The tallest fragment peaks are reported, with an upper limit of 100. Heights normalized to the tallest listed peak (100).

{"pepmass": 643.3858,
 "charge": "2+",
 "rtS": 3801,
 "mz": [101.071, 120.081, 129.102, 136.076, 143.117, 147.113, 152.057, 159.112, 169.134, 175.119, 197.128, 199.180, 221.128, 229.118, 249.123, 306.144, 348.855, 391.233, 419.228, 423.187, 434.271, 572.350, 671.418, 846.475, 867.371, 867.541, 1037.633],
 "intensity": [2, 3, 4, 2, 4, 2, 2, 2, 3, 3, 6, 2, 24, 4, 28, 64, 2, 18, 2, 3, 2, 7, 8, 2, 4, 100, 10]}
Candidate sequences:
* TFGIPVVVAINR 99%
Modified residues: none
Share of listed intensity explained: 86%
Bonds covered: 6 of 11
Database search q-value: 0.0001
Protein match: C-1-tetrahydrofolate synthase, mitochondrial (MIS1, P09440)
Location: 788-799
Taxon: Saccharomyces cerevisiae
Order not fixed by the main ion series: T1-F2, P5-V6, V8-N11
Matched peaks: 175.119 (y1+); 572.350 (y5+); 671.418 (y6+); 867.541 (y8+); 434.271 (y8++); 249.123 (b2+); 306.144 (b3+); 419.228 (b4+); 221.128 (a2+); 391.233 (a4+); 169.134 (int(PV-CO)); 197.128 (int(PV)); 120.081 (imm. F)

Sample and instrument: Biological source: Saccharomyces cerevisiae. Sample conditions: strain: BY4741; material: cells; genotype: NAT3-protein A tagged; treatment: bait Nat3p (NatB); extract: IgG affinity purification of translating ribosomes (sel-TRAP). Digest: trypsin. Instrument: Q Exactive; fragmentation: HCD.